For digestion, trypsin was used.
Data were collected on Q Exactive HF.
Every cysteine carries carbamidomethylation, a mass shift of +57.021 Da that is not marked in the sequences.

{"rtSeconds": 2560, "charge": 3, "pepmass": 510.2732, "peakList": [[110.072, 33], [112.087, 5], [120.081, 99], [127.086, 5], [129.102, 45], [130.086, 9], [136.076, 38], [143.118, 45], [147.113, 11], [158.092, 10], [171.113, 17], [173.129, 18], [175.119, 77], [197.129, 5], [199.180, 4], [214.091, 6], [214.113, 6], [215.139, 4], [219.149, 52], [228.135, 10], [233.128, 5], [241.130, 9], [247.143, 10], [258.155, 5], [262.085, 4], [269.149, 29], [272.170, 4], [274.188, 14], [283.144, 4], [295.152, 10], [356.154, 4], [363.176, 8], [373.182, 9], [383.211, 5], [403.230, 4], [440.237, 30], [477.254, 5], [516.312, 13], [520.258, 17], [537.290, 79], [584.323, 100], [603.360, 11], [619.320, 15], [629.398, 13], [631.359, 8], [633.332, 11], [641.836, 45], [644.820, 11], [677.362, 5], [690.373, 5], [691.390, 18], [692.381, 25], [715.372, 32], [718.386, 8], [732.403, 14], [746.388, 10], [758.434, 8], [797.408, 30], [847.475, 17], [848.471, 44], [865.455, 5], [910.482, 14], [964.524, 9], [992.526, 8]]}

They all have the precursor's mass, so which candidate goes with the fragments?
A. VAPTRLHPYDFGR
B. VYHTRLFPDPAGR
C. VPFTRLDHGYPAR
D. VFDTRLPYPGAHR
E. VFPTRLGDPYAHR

D, which is VFDTRLPYPGAHR.

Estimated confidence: confident, 99%
Peak assignments: 110.072 = imm(H), 112.087 = imm(R-NH3), 120.081 = imm(F), 136.076 = imm(Y), 158.092 = y1-NH3, 175.119 = y1, 219.149 = a2, 247.143 = b2, 258.155 = TR internal, 269.149 = y5²⁺, 295.152 = y2-NH3, 363.176 = PGAH internal, 373.182 = DTR internal, 383.211 = y3, 440.237 = y4, 520.258 = y5-NH3, 537.290 = y5, 584.323 = y10²⁺, 619.320 = b5, 641.836 = y11²⁺, 715.372 = y12²⁺, 732.403 = b6, 797.408 = y7, 910.482 = y8, 964.524 = a8, 992.526 = b8